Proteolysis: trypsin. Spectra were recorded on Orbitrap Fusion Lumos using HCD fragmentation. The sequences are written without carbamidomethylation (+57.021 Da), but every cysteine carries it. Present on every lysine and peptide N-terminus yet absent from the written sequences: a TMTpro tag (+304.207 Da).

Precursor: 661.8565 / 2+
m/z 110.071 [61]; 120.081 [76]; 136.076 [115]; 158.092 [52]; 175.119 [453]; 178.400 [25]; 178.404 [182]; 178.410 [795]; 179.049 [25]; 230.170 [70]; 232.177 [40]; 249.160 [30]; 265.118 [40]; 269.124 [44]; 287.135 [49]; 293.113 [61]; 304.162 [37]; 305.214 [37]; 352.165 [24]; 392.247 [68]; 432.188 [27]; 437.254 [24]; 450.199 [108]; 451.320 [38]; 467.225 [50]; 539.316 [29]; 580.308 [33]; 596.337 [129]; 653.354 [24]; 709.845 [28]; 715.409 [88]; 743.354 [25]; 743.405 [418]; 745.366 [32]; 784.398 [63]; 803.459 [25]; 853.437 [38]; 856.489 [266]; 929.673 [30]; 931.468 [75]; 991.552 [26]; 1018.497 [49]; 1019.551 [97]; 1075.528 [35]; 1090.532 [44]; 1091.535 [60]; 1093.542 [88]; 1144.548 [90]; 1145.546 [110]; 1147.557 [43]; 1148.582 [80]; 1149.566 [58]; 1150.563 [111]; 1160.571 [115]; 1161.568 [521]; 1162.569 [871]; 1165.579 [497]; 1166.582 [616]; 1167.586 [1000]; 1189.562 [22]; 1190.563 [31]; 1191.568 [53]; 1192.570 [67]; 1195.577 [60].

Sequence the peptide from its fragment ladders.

Since the precursor at m/z 661.8565 has charge 2+, its neutral mass is 1321.698 Da.

y series | from C-terminus | start H2O + H+ (19.018):
y1 175.119: +156.101 = R
y2 304.162: +129.043 = E
y3 467.225: +163.063 = Y
y4 580.308: +113.083 = L/I
y6 784.398: +204.090 = possibly F + G
y7 931.468: +147.070 = F
Spacing between the final y ion and MH+: 391.24 = S with the terminal +304.21

b series from the N-terminal end, starting value H+ (1.007):
b1 392.247: +391.240 = S with the terminal +304.21
b2 539.316: +147.069 = F
b3 596.337: +57.021 = G
b4 743.405: +147.068 = F
b5 856.489: +113.084 = L/I
b6 1019.551: +163.062 = Y
MH+ less water exceeds the last b ion by 285.14, corresponding to possibly E + R, or V + W

The spectrum is assigned to SFGFIYER, calculated mass 1321.699 Da. The ladders do not distinguish L from I.

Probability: 99%
Identified fragments: 175.119 y(1), 304.162 y(2), 467.225 y(3), 580.308 y(4), 784.398 y(6), 931.468 y(7), 392.247 b(1), 539.316 b(2), 596.337 b(3), 743.405 b(4), 856.489 b(5), 1019.551 b(6), 158.092 y(1)-NH3, 287.135 y(2)-NH3, 450.199 y(3)-NH3, 715.409 a(4), 991.552 a(6), 352.165 int. FGF, 120.081 F immonium, 136.076 Y immonium, 305.214 intact tag